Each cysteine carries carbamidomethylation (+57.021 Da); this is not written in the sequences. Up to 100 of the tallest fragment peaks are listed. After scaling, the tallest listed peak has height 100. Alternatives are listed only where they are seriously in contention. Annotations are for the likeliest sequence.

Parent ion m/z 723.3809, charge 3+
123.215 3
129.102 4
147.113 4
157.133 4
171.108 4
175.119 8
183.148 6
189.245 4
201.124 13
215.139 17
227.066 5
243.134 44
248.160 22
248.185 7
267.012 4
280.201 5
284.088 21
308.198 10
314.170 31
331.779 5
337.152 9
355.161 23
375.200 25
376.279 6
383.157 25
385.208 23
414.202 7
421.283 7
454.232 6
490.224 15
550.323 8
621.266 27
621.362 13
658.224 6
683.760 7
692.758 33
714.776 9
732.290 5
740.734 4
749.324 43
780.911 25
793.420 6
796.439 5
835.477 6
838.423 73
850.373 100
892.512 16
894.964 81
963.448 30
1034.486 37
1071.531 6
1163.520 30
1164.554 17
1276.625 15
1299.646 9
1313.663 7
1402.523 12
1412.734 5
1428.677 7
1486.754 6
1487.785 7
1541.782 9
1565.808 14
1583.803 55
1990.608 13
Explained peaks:
  175.119 y1
  375.200 y3
  490.224 y4
  621.266 y5
  749.324 y6
  850.373 y7
  963.448 y8
  1034.486 y9
  1163.520 y10
  1276.625 y11
  1486.754 y13
  1583.803 y14
  243.134 b2
  314.170 b3
  385.208 b4
  892.512 b9
  732.290 y6-NH3
  1565.808 y14-H2O
  215.139 a2
  201.124 internal IS
  308.198 internal PPI
  421.283 internal PPII
  550.323 internal PPIIE
  621.362 internal PPIIEA
What it could be:
#1 LEAAISPPIIEALTQMDAER	almost certain
PTMs: none | Formula: C94H158N24O32S | Monoisotopic mass: 2167.1195 Da | Precursor mass error: +0.6 ppm | Matched intensity: 53% | Bond coverage: 15 of 19 | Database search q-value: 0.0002 | Source protein: Conserved oligomeric Golgi complex subunit 7 (LOC113492313, A0A7E5VBA7) | Residues: 186-205 | Organism: Trichoplusia ni | Measured neutral mass: 2167.121 Da | Residues the ladder does not order: L1-E2, I5-S6, P8-I9, A18-E19

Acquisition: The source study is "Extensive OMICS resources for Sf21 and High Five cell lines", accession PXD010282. Species in the dataset: Spodoptera frugiperda and Trichoplusia ni. Experimental condition: strain: High Five; material: cells; extract: tryptic peptides, high pH reversed-phase prefractionated; method: MaxQuant Andromeda peak list, HCD FTMS. Digest: trypsin. Charge deconvolution was applied to those fragments whose charge was readable.